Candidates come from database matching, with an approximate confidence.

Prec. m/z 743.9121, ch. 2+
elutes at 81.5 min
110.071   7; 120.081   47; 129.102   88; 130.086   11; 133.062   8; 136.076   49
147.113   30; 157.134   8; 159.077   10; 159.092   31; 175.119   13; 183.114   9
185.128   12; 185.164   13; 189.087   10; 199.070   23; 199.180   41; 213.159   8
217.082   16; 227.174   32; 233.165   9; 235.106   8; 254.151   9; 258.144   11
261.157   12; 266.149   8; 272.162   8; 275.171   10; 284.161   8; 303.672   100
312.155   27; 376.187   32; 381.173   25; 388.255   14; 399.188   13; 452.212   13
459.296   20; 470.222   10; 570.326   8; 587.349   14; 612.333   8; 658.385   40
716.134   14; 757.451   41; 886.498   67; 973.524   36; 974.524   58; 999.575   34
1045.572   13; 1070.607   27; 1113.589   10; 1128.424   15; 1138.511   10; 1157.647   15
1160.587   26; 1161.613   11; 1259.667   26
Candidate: ESLSALEVAQALQK
Confidence: near certain
Mods: none
Molecular formula: C64H111N17O23
Calculated mass: 1485.8039 Da
Precursor error: +3.9 ppm
Intensity explained: 43%
Bonds covered: 12 of 13
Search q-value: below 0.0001
Protein: Glycerate kinase (IGS65_002070, A0AAX1K4J1)
Location: 12-25
Taxon: Streptococcus mutans
Neutral mass: 1485.810 Da
Stretches of unproven order: E1-S2
Assigned peaks:
110.071   7 (unknown); 120.081   47 (unknown); 129.102   88 (y1-H2O); 130.086   11 (y1-NH3); 133.062   8 (unknown); 136.076   49 (unknown)
147.113   30 (y1); 157.134   8 (unknown); 159.077   10 (unknown); 159.092   31 (unknown); 175.119   13 (unknown); 183.114   9 (unknown)
185.128   12 (unknown); 185.164   13 (unknown); 189.087   10 (a2); 199.070   23 (b2-H2O); 199.180   41 (unknown); 213.159   8 (unknown)
217.082   16 (b2); 227.174   32 (unknown); 233.165   9 (unknown); 235.106   8 (unknown); 254.151   9 (int. LSA-H2O); 258.144   11 (y2-NH3)
261.157   12 (unknown); 266.149   8 (unknown); 272.162   8 (int. LSA); 275.171   10 (y2); 284.161   8 (unknown); 303.672   100 (unknown)
312.155   27 (b3-H2O); 376.187   32 (unknown); 381.173   25 (unknown); 388.255   14 (y3); 399.188   13 (b4-H2O); 452.212   13 (unknown)
459.296   20 (y4); 470.222   10 (b5-H2O); 570.326   8 (y5-NH3); 587.349   14 (y5); 612.333   8 (unknown); 658.385   40 (y6)
716.134   14 (unknown); 757.451   41 (y7); 886.498   67 (y8); 973.524   36 (unknown); 974.524   58 (unknown); 999.575   34 (y9)
1045.572   13 (unknown); 1070.607   27 (y10); 1113.589   10 (unknown); 1128.424   15 (unknown); 1138.511   10 (unknown); 1157.647   15 (y11)
1160.587   26 (unknown); 1161.613   11 (unknown); 1259.667   26 (unknown)

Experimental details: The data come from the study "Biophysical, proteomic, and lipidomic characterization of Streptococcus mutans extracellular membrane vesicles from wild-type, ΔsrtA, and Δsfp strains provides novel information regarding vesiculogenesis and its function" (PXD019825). The biological source of the sample is Streptococcus mutans serotype C. Digestion protease: trypsin. Source instrument: Q Exactive HF.